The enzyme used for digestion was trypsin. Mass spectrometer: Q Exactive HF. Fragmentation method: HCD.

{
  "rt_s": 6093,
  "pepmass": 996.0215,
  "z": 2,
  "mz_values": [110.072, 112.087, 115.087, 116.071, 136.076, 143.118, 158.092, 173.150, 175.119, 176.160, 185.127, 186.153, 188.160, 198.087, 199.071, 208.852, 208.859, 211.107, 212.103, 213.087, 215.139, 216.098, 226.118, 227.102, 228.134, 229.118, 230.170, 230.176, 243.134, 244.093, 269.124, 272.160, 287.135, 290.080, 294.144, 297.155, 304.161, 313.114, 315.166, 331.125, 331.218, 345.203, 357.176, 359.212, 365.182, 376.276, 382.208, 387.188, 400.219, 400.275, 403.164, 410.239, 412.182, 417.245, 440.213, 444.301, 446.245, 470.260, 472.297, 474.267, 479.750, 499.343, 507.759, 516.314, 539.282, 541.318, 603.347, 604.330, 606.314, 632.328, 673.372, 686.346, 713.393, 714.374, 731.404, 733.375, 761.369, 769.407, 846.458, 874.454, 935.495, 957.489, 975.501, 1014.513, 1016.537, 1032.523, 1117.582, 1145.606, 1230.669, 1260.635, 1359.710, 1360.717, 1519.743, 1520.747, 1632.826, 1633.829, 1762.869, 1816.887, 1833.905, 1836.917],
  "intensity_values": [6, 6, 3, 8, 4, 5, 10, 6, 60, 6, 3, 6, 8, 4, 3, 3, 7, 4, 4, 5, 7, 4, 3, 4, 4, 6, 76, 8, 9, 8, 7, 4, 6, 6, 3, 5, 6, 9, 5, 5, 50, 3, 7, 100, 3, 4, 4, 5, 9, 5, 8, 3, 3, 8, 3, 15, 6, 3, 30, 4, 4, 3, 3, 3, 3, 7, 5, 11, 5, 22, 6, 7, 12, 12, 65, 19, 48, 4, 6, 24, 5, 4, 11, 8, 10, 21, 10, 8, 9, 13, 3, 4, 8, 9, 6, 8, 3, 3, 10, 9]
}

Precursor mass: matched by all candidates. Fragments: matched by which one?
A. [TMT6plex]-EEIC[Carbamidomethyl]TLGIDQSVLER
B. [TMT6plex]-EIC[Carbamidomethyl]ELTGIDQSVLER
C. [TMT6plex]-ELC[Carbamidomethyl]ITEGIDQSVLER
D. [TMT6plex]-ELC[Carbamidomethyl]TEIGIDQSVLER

B
Totals of matched b and y ions: 16 for A, 21 for B, 19 for C and 19 for D.

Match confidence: very high, 99%
Ions assigned:
175.12	y1
304.16	y2
417.25	y3
516.31	y4
603.35	y5
731.40	y6
1016.54	y9
1117.58	y10
1230.67	y11
1359.71	y12
1519.74	y13
1632.83	y14
359.21	b1
472.30	b2
632.33	b3
761.37	b4
874.45	b5
975.50	b6
1032.52	b7
1145.61	b8
1260.64	b9
158.09	y1-17
287.14	y2-17
400.22	y3-17
713.39	y6-18
714.37	y6-17
957.49	b6-18
1014.51	b7-18
331.22	a1
444.30	a2
604.33	a3
733.38	a4
846.46	a5
198.09	int. QS-18
215.14	int. LT
216.10	int. QS
229.12	int. ID
243.13	int. EL
244.09	int. DQ
272.16	int. LTG
290.08	int. C[Carbamidomethyl]E
297.16	int. QSV-18
313.11	int. DQS-18
315.17	int. QSV
331.13	int. DQS
357.18	int. IDQ
387.19	int. TGID
403.16	int. IC[Carbamidomethyl]E
112.09	immonium R-17
230.17	tag ion
1360.72	y12 13C
1520.75	y13 13C
1633.83	y14 13C